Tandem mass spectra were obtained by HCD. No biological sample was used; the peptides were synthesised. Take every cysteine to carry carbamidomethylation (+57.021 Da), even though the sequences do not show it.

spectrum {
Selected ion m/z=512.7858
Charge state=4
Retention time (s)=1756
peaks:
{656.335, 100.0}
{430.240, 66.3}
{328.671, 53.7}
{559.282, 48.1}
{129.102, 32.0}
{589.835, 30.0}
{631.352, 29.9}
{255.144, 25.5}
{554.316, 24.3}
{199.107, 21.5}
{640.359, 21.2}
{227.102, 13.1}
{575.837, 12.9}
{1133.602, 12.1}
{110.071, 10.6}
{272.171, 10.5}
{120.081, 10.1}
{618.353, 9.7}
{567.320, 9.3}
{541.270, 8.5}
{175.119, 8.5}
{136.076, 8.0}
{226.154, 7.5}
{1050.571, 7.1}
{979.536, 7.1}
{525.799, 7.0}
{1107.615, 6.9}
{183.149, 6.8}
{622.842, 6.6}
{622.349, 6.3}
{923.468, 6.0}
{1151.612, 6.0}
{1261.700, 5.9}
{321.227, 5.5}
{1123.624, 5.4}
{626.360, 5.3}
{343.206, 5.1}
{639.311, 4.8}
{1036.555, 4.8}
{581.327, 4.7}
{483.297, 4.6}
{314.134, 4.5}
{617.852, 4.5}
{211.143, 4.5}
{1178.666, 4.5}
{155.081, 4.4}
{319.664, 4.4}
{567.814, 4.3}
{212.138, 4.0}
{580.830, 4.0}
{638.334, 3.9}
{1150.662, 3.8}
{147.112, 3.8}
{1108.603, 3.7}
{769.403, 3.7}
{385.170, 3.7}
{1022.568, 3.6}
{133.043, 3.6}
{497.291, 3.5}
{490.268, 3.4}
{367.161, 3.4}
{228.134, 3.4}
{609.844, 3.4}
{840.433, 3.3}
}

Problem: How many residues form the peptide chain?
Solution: Peptide length = 21 residues.

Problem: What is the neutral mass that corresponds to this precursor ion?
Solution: Taking the proton mass 1.00728 off the m/z and then multiplying by 4 gives 2047.114 Da.

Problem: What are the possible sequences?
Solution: KPLAERAGGIGGATIPESAPR, probability 99%

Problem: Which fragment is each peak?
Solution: 175.119 y1; 272.171 y2; 343.206 y3; 430.240 y4; 559.282 y5; 656.335 y6; 328.671 y6^2+; 226.154 b2; 497.291 b10^2+; 1107.615 b12; 554.316 b12^2+; 1178.666 b13; 589.835 b13^2+; 640.359 b14^2+; 255.144 y2-NH3; 541.270 y5-H2O; 639.311 y6-NH3; 319.664 y6-H2O^2+; 1151.612 y12-NH3; 321.227 b3-H2O; 580.830 b13-H2O^2+; 581.327 b13-NH3^2+; 1261.700 b14-H2O; 631.352 b14-H2O^2+; 1150.662 a13; 183.149 internal PL-CO; 199.107 internal PE-CO; 211.143 internal PL; 227.102 internal PE; 228.134 internal GGI; 314.134 internal PES; 385.170 internal PESA; 567.320 internal PLAER